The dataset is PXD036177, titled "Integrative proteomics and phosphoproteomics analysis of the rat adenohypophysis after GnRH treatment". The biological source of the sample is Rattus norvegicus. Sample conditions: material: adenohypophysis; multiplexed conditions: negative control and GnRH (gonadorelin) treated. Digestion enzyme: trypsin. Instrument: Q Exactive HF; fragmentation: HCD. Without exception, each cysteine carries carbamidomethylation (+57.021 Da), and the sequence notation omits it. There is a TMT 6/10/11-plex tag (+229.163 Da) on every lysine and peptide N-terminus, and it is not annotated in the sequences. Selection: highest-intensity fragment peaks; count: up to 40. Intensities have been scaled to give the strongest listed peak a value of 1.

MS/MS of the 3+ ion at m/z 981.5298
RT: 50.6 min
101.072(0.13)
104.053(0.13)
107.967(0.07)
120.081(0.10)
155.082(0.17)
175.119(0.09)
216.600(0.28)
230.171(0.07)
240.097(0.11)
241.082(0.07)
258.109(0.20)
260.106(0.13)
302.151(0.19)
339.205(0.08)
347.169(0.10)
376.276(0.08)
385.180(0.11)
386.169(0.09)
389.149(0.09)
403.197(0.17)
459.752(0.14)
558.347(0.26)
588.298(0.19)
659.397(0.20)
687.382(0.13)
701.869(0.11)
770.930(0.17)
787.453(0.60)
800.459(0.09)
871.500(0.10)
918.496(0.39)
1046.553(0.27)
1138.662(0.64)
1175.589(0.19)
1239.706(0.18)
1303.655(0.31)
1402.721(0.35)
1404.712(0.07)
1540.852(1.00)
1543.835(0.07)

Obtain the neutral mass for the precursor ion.
Neutral mass = 3 × (m/z − 1.00728) = 2941.568 Da.

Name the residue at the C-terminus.
Arginine, i.e. R.

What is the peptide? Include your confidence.
TQVTQMQEQVPGFTPGLAILQVGDR 99%

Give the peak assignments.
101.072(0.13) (immonium Q)
104.053(0.13) (immonium M)
107.967(0.07) (unassigned)
120.081(0.10) (immonium F)
155.082(0.17) (int. PG)
175.119(0.09) (y1)
216.600(0.28) (unassigned)
230.171(0.07) (cleaved tag)
240.097(0.11) (int. QE-H2O)
241.082(0.07) (unassigned)
258.109(0.20) (int. QE)
260.106(0.13) (int. QM)
302.151(0.19) (int. PGF)
339.205(0.08) (int. PGLA)
347.169(0.10) (y3)
376.276(0.08) (unassigned)
385.180(0.11) (unassigned)
386.169(0.09) (int. QEQ)
389.149(0.09) (int. MQE)
403.197(0.17) (int. PGFT)
459.752(0.14) (unassigned)
558.347(0.26) (b3)
588.298(0.19) (unassigned)
659.397(0.20) (b4)
687.382(0.13) (y6)
701.869(0.11) (unassigned)
770.930(0.17) (y15^2)
787.453(0.60) (b5)
800.459(0.09) (y7)
871.500(0.10) (y8)
918.496(0.39) (b6)
1046.553(0.27) (b7)
1138.662(0.64) (y11)
1175.589(0.19) (b8)
1239.706(0.18) (y12)
1303.655(0.31) (b9)
1402.721(0.35) (b10)
1404.712(0.07) (unassigned)
1540.852(1.00) (y15)
1543.835(0.07) (unassigned)

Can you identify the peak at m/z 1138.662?
That's y11 at m/z 1138.662, in other words the last 11 residues (PGLAILQVGDR), charge 1+.

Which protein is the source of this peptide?
C-1-tetrahydrofolate synthase, cytoplasmic (Mthfd1, P27653), residues 22 to 46.

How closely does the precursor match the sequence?
The m/z calculates to 981.5251, so the error is +4.8 ppm.

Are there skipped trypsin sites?
None were missed.